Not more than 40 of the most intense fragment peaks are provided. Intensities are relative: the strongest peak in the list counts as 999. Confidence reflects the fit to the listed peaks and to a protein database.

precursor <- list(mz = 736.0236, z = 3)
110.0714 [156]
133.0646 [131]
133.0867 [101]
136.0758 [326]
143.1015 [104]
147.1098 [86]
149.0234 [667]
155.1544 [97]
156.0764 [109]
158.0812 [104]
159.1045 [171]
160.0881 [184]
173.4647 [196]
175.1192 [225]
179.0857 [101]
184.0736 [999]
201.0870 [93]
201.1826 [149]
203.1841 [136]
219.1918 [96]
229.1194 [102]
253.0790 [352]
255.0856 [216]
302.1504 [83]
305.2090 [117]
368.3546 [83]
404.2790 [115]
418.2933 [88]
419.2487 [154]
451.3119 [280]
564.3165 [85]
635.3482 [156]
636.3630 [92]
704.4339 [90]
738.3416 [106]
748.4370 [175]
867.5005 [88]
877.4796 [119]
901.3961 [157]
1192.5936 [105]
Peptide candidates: {"[iTRAQ8plex]-NM[Oxidation]DGYIDAEELAEIFR": "99%"}
Modified residues: an iTRAQ 8-plex tag on the N-terminus and oxidation on M2 | Molecular formula: C89[13C]7H148N23[15N]O33S | Calculated monoisotopic mass: 2205.0567 Da | Error: -3.5 ppm | Explained intensity: 21% | Neutral mass: 2205.049 Da
Peaks accounted for:
- imm(Y), 136.08
- y1, 175.12
- y4, 564.32
- y5, 635.35
- b4, 738.34
- y6, 748.44
- y7, 877.48
- b5, 901.40
- y10, 1192.59

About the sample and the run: The sample was sourced from Sus scrofa domesticus. The protease used was trypsin. MS/MS on Orbitrap Fusion, fragmentation by HCD.